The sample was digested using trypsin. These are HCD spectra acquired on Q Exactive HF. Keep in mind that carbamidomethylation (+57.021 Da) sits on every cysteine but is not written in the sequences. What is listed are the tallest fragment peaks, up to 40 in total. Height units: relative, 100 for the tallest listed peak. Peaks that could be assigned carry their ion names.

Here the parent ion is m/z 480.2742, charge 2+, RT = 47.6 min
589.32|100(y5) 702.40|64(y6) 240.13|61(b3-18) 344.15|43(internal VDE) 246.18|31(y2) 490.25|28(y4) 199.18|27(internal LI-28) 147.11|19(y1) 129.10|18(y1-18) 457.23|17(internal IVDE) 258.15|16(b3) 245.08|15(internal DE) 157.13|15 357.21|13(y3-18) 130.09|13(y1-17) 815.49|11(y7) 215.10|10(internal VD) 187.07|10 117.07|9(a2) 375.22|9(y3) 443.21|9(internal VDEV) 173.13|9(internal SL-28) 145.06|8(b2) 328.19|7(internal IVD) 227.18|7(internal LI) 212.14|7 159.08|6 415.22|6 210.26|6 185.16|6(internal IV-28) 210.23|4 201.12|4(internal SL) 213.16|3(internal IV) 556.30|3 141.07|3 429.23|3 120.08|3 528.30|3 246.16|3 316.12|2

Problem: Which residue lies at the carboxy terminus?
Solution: Lysine, symbol K.

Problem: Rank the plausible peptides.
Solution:
1. GSLIVDEVK: 99%

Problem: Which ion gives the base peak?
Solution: For m/z 589.32, the assignment is y5: the last 5 residues (VDEVK), charge 1+.